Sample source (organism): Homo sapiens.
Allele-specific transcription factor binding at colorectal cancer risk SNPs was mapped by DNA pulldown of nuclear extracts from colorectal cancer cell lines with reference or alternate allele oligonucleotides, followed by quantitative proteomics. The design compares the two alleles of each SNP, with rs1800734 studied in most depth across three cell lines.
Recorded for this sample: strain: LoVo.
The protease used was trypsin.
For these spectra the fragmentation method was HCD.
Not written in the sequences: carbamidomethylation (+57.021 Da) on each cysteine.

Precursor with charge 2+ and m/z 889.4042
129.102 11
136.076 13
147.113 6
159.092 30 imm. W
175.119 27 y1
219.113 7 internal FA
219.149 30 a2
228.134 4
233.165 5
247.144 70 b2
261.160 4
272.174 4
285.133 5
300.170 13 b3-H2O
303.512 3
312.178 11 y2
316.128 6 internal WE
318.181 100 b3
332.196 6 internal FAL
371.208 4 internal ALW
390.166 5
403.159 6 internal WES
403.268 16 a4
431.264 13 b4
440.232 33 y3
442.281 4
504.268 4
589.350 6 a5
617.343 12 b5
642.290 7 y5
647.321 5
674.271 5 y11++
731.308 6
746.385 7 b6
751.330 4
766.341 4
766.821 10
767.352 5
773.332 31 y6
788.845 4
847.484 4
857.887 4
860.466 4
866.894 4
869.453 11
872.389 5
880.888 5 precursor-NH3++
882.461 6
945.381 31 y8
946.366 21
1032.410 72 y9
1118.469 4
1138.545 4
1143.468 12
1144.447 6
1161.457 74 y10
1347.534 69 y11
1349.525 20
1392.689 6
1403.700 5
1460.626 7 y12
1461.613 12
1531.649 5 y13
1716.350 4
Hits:
* VFALWESGDMSDQHR 99%
Modified residues: none
Error: +2.7 ppm
Bond coverage: 11 of 14
Protein match: DNA-directed RNA polymerase III subunit RPC5 (POLR3E, Q9NVU0)
Protein positions: 636-650
Organism: Homo sapiens
Measured neutral mass: 1776.794 Da
Order not shown by the fragments: V1-F2, G8-D9, S11-D12